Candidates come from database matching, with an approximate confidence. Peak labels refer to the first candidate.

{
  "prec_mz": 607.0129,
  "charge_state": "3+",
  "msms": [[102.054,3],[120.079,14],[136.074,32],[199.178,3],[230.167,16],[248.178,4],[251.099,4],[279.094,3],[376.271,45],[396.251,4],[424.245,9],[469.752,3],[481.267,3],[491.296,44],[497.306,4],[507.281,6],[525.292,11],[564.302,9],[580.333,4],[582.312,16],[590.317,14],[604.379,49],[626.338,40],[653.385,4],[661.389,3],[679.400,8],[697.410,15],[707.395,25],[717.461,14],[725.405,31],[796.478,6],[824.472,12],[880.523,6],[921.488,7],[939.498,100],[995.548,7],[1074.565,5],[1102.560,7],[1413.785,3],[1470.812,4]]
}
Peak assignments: 376.271 = y1 +K[TMT6plex] | 491.296 = y2 +D | 604.379 = y3 +L | 717.461 = y4 +L | 880.523 = y5 +Y | 995.548 = y6 +D | 424.245 = b2 +[TMT6plex]-GH | 525.292 = b3 +T | 626.338 = b4 +T | 725.405 = b5 +V | 824.472 = b6 +V | 939.498 = b7 +D | 1102.560 = b8 +Y | 507.281 = b3-H2O | 707.395 = b5-H2O | 921.488 = b7-H2O | 396.251 = a2 | 697.410 = a5 | 796.478 = a6 | 1074.565 = a8 | 251.099 = int(DY-CO) | 279.094 = int(DY) | 136.074 = imm Y | 230.167 = whole tag
Best hit: [TMT6plex]-GHTTVVDYLLDK[TMT6plex]
Estimated probability: 99%
Lower-ranked matches: n/a
Modified residues: a TMT 6/10/11-plex tag on the N-terminus and a TMT 6/10/11-plex tag on K12
Chemical formula: C77[13C]8H137N17[15N]2O24
Theoretical neutral mass: 1818.0293 Da
Error: -6.8 ppm
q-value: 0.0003
Source protein: Uncharacterized protein (NEMVEDRAFT_v1g210636, A7SDL0)

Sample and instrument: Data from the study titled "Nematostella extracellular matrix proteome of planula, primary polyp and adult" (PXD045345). organism=Nematostella vectensis. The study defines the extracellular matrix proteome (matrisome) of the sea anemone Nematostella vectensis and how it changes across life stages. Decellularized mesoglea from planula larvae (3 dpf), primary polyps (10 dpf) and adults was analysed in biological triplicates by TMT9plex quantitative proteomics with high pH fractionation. Sample conditions: material: decellularized mesoglea (extracellular matrix). Digested with trypsin. The experiment used Q Exactive as its mass spectrometer.